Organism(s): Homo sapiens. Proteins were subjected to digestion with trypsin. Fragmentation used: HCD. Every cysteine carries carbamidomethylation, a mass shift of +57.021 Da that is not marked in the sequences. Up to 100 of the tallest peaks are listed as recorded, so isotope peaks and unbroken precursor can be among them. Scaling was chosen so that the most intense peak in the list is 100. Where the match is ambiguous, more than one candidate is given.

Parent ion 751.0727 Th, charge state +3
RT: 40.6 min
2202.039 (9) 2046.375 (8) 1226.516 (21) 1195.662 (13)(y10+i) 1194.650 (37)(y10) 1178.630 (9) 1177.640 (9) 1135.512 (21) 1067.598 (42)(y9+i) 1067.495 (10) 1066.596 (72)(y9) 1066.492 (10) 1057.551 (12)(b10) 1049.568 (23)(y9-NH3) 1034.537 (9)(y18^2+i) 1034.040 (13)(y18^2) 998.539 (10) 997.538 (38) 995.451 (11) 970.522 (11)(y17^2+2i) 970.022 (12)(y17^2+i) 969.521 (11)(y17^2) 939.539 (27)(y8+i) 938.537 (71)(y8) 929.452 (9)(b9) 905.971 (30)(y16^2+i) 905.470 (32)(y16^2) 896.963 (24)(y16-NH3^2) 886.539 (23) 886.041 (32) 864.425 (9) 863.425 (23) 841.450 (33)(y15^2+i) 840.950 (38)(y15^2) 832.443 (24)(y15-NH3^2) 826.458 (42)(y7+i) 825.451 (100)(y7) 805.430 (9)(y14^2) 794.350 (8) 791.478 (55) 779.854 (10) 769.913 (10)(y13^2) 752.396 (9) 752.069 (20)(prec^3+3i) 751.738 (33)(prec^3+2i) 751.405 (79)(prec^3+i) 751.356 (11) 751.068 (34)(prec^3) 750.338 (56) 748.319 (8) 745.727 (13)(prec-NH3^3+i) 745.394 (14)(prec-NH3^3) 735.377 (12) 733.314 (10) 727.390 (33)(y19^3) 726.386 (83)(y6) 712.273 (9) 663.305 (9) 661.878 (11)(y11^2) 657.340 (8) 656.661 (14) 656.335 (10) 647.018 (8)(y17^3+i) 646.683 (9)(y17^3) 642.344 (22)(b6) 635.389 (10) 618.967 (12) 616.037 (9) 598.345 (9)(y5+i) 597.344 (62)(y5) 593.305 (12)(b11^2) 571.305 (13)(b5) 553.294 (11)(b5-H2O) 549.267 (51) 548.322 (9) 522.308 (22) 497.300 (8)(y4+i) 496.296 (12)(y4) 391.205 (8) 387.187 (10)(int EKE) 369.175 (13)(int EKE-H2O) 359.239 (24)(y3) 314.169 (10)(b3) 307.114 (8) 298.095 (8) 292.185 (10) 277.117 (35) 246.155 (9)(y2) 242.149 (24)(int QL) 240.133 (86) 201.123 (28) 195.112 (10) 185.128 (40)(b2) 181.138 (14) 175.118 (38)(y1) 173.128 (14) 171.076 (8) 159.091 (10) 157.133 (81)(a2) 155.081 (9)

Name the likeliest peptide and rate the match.
ALEKEAASEKQQLVETHLAR 99%